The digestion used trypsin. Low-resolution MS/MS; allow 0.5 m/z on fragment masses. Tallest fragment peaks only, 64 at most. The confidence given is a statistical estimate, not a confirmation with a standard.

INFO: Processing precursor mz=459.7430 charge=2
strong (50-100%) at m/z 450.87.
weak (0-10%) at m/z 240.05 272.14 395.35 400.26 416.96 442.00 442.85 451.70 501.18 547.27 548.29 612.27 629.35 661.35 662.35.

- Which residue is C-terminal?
  Arginine, i.e. R.

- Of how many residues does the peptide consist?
  7 residues in total.

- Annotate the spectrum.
  272.14 y2 +PR, 400.26 y3 +Q, 547.27 y4 +F, 661.35 y5 +N, 395.35 y6++ +K, 240.05 b2-H2O, 629.35 b5-H2O, 450.87 prec-H2O++, 548.29 y4 13C, 662.35 y5 13C

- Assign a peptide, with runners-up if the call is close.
  EKNFQPR
Match probability: 99%